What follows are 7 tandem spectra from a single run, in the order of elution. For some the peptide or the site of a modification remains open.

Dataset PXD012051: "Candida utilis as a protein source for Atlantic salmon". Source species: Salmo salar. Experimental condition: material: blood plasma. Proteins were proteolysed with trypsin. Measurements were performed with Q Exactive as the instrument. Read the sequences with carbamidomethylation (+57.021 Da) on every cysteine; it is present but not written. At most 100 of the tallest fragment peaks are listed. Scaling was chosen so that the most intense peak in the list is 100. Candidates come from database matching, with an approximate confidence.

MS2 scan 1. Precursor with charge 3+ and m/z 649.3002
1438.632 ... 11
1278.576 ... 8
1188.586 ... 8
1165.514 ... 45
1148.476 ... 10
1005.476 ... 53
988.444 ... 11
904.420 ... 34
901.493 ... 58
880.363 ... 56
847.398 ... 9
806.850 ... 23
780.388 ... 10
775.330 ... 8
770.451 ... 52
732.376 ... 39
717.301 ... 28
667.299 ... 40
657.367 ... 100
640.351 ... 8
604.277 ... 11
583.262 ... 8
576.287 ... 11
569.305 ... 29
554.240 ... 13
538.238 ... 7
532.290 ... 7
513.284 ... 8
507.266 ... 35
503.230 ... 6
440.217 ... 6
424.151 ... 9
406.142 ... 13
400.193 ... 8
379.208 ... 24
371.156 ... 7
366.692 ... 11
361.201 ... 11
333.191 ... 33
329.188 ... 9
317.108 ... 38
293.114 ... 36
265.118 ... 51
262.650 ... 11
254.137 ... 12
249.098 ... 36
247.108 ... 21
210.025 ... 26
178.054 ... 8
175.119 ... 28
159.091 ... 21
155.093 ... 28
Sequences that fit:
1) HQLQCLCTGN(deam)GRGEWK at M+1 0.55
Fragment assignments:
1005.476 y(9)
1165.514 y(10)
667.299 b(5)
732.376 y(6)
249.098 b(2)-NH3
507.266 b(4)
904.420 y(8)
333.191 y(2)
379.208 b(3)
806.850 b(14)++
159.091 Imm-W
254.137 b(4)++
988.444 y(9)-NH3
366.692 y(6)++
361.201 b(3)-H2O
1438.632 y(12)
1148.476 y(10)-NH3
780.388 b(6)
847.398 y(7)
775.330 y(13)-NH3++
400.193 int GRGE
1278.576 y(11)
583.262 y(10)++

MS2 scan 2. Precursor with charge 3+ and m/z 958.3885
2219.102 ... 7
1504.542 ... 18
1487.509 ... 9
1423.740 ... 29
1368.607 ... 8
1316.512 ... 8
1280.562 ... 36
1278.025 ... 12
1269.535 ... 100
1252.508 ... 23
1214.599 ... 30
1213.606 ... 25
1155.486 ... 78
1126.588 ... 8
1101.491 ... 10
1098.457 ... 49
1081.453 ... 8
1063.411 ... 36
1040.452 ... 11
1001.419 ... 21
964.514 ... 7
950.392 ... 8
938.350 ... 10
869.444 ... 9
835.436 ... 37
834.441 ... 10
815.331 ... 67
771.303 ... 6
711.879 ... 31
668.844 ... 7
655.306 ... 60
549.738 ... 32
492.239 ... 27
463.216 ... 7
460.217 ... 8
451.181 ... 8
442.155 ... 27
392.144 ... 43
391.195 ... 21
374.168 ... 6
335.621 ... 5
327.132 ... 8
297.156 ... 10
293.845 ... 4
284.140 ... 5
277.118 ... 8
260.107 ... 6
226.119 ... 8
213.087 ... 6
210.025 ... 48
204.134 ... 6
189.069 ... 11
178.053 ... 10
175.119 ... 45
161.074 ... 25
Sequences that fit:
1) GMESNNCRNPDNDVNGPWCYTTDR at M+1 0.99
PTMs: only the fixed ones; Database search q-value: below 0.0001
Fragment assignments:
1269.535 y(10)
1155.486 y(9)
815.331 y(6)
655.306 y(5)
1098.457 y(8)
175.119 y(1)
1063.411 b(9)
549.738 y(8)++
492.239 y(4)
442.155 int PDND
161.074 a(2)
1252.508 y(10)-NH3
391.195 y(3)
1001.419 y(7)
1504.542 b(13)
1278.025 y(21)++
189.069 b(2)
1040.452 y(17)++
1487.509 b(13)-NH3
1368.607 y(11)
327.132 int NPD
1081.453 y(8)-NH3
213.087 int PD
374.168 y(3)-NH3
284.140 int PW

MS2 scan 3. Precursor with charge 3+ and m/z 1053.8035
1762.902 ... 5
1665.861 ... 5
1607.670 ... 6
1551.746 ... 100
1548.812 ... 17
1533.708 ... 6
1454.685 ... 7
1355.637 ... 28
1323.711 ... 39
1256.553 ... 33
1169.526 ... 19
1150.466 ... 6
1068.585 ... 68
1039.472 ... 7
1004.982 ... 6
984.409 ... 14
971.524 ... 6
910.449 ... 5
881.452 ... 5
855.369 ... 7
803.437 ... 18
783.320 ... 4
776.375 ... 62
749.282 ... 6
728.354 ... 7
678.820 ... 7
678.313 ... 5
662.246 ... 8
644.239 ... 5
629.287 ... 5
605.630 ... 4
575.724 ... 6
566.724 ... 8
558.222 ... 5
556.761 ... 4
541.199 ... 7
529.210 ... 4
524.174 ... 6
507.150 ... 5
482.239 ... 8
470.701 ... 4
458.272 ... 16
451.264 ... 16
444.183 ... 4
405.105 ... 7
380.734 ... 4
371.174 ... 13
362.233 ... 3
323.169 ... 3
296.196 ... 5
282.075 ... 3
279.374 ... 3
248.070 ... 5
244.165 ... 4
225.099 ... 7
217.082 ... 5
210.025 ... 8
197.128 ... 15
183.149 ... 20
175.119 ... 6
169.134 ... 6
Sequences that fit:
1) DECKEQCTVSCPIPVVSGKECEDIYR at M+1 0.99
PTMs: only the fixed ones; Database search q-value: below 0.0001
Fragment assignments:
1551.746 y(13)
776.375 y(13)++
1256.553 y(10)
1355.637 y(11)
1169.526 y(9)
451.264 y(3)
197.128 int PV
984.409 y(7)
371.174 int CPI
662.246 b(5)
566.724 b(9)-H2O++
855.369 y(6)
405.105 b(3)
678.820 y(11)++ isotope
1454.685 y(12)
175.119 y(1)
1004.982 y(17)++
1607.670 b(13)
169.134 int PV-CO
575.724 b(9)++
1533.708 y(13)-H2O
1150.466 b(9)
678.313 y(11)++
881.452 y(15)++
248.070 int SC
296.196 int PVV
217.082 a(2)
644.239 b(5)-H2O
556.761 y(8)++

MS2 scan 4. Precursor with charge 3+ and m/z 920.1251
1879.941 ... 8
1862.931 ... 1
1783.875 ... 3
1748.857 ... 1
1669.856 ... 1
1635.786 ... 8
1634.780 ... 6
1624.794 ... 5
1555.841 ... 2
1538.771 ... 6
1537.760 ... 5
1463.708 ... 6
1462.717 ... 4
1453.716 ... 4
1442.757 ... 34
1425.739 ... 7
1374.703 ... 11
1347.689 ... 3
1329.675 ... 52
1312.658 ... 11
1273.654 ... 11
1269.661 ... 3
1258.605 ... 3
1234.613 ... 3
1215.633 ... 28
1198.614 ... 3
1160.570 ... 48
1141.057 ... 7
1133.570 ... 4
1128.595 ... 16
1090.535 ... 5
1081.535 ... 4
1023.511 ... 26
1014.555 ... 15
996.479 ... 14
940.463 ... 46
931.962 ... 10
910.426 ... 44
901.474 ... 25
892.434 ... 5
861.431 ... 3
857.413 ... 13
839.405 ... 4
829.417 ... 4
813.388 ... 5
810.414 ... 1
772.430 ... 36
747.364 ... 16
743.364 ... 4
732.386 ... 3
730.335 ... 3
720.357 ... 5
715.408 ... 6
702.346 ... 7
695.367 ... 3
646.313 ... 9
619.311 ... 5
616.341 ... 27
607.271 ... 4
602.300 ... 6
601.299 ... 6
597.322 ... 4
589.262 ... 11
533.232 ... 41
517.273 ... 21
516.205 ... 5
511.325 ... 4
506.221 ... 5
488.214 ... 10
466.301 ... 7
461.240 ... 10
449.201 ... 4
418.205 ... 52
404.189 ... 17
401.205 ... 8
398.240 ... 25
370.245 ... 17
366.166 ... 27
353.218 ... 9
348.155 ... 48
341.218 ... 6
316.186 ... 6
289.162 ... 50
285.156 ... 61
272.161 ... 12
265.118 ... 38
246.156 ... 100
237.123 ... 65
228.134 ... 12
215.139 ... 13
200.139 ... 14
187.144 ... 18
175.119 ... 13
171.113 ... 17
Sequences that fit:
1) TYTITGLEPGTSYTIHIYTIN(deam)GDAR 0.99
PTMs: deamidation on N21; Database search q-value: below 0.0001
Fragment assignments:
246.156 y(2)
237.123 a(2)
418.205 y(4)
348.155 b(3)-H2O
1160.570 y(10)
940.463 y(17)++
910.426 y(8)
533.232 y(5)
265.118 b(2)
366.166 b(3)
1023.511 y(9)
187.144 int TI-CO
171.113 int GL
747.364 y(7)
996.479 y(18)-NH3++
215.139 int TI
175.119 y(1)
272.161 int ITG
1374.703 y(12)
1273.654 y(11)
461.240 b(4)-H2O
646.313 y(6)
401.205 int TGLE
316.186 int TIT
1538.771 y(13) isotope
619.311 b(6)-H2O
1624.794 y(14)
506.221 int PGTSY
1537.760 y(13)
516.205 y(5)-NH3
607.271 int PGTSYT
732.386 b(7)-H2O
730.335 y(7)-NH3
861.431 b(8)-H2O

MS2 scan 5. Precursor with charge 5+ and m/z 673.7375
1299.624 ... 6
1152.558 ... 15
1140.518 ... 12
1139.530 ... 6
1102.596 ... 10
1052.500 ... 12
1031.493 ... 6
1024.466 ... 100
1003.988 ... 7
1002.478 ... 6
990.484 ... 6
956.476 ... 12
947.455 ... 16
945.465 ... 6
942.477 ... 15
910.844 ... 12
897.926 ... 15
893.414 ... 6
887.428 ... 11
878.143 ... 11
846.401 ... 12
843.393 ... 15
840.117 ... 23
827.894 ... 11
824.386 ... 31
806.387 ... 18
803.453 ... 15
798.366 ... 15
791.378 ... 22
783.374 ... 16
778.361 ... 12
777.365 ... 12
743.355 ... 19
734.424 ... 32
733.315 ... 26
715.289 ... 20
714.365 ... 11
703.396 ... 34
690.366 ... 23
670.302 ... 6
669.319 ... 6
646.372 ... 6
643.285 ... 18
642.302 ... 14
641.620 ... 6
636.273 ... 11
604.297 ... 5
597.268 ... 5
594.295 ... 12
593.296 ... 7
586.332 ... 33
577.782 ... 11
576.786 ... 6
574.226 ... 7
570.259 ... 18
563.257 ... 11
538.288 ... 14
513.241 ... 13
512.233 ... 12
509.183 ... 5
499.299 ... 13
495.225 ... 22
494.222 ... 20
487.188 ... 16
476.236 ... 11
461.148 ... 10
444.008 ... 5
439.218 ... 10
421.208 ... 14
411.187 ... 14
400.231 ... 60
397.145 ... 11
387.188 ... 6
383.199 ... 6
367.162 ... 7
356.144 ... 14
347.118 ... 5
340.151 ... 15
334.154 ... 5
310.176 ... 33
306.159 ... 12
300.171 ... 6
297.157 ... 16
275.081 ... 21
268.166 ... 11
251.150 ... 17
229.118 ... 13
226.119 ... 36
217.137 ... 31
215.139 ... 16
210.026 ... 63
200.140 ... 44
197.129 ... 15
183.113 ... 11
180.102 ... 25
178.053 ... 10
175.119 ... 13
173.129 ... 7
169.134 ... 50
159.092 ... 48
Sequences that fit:
1) NIIHGSDSLDSANKEIALWFKPEEMVEYK at M+1 0.98
PTMs: none; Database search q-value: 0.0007
Fragment assignments:
1024.466 y(8)
159.092 Imm-W
200.140 a(2)
310.176 y(2)
824.386 b(8)
791.378 b(15)++
743.355 y(11)++
806.387 b(8)-H2O
487.188 int PEEM
1152.558 y(9)
798.366 y(6)
421.208 y(3)-H2O
356.144 int PEE
538.288 y(4)
956.476 y(15)++
1052.500 b(10)
397.145 int HGSD
439.218 y(3)
1139.530 b(11)
387.188 int LDSA
1299.624 y(10)
576.786 y(9)++
669.319 y(5)
597.268 b(12)-NH3++
347.118 int GSDS

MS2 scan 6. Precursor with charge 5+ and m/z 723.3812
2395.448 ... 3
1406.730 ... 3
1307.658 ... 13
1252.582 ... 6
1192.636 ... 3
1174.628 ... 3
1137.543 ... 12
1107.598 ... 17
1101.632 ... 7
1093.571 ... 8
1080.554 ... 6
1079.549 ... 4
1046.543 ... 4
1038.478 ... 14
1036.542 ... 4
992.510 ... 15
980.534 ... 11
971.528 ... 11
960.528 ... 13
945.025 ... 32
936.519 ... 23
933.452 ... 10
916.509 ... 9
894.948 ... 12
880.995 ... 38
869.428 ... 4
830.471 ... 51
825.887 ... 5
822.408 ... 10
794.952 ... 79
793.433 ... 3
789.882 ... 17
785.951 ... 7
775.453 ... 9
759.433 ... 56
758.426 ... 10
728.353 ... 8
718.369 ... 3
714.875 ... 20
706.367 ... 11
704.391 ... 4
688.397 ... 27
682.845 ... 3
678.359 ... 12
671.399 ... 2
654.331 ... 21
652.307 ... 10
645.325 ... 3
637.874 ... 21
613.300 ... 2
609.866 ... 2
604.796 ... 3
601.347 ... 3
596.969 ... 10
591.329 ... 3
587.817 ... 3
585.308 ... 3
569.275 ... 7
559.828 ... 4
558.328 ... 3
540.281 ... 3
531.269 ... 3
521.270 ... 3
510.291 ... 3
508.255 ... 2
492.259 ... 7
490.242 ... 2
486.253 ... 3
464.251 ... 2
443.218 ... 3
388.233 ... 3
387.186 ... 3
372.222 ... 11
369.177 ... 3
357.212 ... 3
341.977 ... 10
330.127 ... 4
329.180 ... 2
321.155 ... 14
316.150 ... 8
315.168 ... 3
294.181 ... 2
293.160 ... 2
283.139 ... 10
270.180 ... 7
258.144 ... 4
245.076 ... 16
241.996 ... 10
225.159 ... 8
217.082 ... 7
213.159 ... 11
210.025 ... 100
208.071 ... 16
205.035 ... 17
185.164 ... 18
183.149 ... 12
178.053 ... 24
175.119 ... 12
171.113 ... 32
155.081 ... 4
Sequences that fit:
1) VAVSEVAHQASLDVDEAGATAAAATGVVLMPLSFRR at M+3 0.99
PTMs: none; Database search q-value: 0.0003
Fragment assignments:
794.952 y(15)++
759.433 y(14)++
830.471 y(16)++
880.995 y(17)++
171.113 b(2)
945.025 y(19)++
688.397 y(12)++
936.519 y(19)-NH3++
654.331 b(13)++
637.874 y(11)++
185.164 int VL-CO
245.076 int DE
992.510 b(10)
1307.658 b(13)
175.119 y(1)
213.159 int VL
980.534 y(20)++
971.528 y(20)-H2O++
758.426 y(6)-NH3
775.453 y(6)
916.509 y(18)++
316.150 int VSE
1093.571 y(22)-H2O++
1101.632 y(9)-NH3
785.951 y(15)-H2O++
217.082 int SE
270.180 b(3)
1080.554 b(11) isotope
258.144 int AVS
1036.542 y(21)-NH3++
1079.549 b(11)
330.127 int DVD
559.828 y(9)++
531.269 b(11)-H2O++
388.233 y(6)++
510.291 y(8)++
1174.628 b(12)-H2O
587.817 b(12)-H2O++
1192.636 b(12)
315.168 int ATAA
540.281 b(11)++
357.212 b(4)
387.186 int AVSE
1406.730 b(14)
645.325 b(13)-H2O++
486.253 b(5)
601.347 int PLSFR
329.180 int ATGV

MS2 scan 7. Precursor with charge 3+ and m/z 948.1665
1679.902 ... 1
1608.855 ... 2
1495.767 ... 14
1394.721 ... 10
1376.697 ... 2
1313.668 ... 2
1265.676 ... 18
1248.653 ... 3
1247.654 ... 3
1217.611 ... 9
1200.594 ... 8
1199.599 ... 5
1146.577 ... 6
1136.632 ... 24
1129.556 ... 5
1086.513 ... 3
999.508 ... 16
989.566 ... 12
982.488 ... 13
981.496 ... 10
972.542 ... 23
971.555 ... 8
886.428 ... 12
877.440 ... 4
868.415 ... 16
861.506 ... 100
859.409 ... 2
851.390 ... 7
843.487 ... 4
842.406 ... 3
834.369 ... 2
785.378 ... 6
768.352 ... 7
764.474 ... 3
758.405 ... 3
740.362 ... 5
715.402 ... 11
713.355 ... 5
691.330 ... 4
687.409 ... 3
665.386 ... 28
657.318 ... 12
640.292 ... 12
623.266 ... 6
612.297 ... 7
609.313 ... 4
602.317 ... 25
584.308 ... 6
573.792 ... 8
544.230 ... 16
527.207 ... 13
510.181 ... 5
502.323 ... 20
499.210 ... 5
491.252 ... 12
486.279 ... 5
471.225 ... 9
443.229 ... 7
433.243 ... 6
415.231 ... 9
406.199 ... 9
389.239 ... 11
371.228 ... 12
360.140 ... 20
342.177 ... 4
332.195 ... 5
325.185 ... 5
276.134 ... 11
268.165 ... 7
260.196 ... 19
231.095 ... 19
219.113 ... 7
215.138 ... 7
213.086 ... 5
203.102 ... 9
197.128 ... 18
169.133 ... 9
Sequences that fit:
1) LSDNNIQTIFAITEEFQPVYKELK at M+2 0.90
PTMs: none; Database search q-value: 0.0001
Fragment assignments:
360.140 int TEE
260.196 y(2)
544.230 b(5)
999.508 b(9)
868.415 b(8)-H2O
527.207 b(5)-NH3
982.488 b(9)-NH3
886.428 b(8)
371.228 y(3)-H2O
657.318 b(6)
640.292 b(6)-NH3
389.239 y(3)
981.496 b(9)-H2O
1217.611 b(11)
1200.594 b(11)-NH3
768.352 b(7)-NH3
785.378 b(7)
433.243 int TIFA
1146.577 b(10)
325.185 int QPV
332.195 int IFA
1199.599 b(11)-H2O
1129.556 b(10)-NH3
342.177 int NNI
1313.668 b(12)-NH3